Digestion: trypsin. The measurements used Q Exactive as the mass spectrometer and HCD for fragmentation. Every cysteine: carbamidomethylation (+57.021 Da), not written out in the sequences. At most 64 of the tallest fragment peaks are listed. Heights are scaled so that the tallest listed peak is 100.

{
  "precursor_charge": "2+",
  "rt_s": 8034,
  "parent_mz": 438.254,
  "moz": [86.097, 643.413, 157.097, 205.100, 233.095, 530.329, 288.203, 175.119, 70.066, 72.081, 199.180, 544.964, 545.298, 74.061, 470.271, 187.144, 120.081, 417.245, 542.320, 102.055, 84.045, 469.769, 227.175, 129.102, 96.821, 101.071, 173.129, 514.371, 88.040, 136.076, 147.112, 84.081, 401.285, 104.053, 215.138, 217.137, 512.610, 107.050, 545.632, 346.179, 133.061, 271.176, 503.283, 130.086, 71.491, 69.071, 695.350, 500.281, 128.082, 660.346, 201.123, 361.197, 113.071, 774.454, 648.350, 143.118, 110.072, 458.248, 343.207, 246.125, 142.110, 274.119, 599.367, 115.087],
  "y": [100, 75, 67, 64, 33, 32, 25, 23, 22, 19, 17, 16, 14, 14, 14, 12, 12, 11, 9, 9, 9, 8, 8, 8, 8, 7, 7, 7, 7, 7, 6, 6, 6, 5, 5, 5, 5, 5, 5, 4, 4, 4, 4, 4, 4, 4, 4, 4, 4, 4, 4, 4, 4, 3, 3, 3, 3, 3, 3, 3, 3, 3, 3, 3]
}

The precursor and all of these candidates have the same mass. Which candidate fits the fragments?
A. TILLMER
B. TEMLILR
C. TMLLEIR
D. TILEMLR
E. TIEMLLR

C - TMLLEIR.

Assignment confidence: 0.99
Labelled peaks: a1 = 74.061; imm(E-H2O) = 84.045; imm(L/I) = 86.097; imm(E) = 102.055; imm(M) = 104.053; y1 = 175.119; int LL-CO = 199.180; a2 = 205.100; int LL = 227.175; b2 = 233.095; y2-NH3 = 271.176; y2 = 288.203; b3 = 346.179; y3 = 417.245; y4 = 530.329; y5 = 643.413; y6 = 774.454